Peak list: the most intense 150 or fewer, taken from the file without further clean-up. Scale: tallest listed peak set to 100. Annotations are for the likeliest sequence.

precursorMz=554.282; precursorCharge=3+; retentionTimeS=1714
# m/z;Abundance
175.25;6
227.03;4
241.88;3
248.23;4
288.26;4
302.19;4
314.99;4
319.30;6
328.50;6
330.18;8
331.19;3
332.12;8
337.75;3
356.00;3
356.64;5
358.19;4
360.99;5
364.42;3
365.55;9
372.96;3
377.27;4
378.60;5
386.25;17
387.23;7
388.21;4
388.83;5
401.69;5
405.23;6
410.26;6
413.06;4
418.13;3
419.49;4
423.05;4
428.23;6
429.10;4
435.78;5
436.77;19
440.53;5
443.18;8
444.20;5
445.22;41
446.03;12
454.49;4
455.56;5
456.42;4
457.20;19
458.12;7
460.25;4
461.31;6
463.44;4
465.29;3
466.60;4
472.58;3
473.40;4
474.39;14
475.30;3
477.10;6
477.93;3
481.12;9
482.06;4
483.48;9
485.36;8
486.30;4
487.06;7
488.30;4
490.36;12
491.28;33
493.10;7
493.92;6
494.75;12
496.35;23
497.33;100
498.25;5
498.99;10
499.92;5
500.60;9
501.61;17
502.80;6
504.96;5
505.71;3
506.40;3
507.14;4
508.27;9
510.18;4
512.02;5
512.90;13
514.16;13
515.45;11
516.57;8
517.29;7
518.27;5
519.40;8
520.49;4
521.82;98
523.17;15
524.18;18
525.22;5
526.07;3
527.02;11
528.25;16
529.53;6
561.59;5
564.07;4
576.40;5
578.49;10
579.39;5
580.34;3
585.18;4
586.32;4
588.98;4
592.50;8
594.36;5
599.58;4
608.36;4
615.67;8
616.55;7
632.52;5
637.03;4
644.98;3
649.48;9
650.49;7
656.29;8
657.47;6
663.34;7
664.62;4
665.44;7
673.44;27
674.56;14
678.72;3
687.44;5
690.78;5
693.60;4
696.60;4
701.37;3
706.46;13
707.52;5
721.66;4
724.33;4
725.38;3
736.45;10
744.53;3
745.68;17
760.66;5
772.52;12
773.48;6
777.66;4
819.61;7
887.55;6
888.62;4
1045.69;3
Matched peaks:
175.25 → y1 +R
288.26 → y2 +I
474.39 → y3 +W
772.52 → y6 +VQA
887.55 → y7 +D
1045.69 → y9 +GT
523.17 → y9++
445.22 → b7++
494.75 → y8++ or b8++
673.44 → y5 or b5
475.30 → y3 isotope
773.48 → y6 isotope
888.62 → y7 isotope
ID: NRC[Carbamidomethyl]K[Carbamidomethyl]GTDVQAWIR
Confidence: 0.25
Runners-up: [Carbamidomethyl]-NRC[Carbamidomethyl]KGTDVQAWIR (0.25); NRC[Carbamidomethyl]KGTD[Carbamidomethyl]VQAWIR (0.20)

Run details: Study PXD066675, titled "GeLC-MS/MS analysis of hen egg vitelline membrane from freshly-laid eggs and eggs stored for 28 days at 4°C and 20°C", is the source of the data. Species of origin: Gallus gallus. Conditions of this sample: strain: Lohmann Tradition laying hens; material: egg vitelline membrane; time: 28 days storage; treatment: storage at 20 °C. The enzyme used for digestion was trypsin. Spectrometer: LTQ Orbitrap Velos. Fragments were measured at unit resolution, so match them within 0.5 m/z.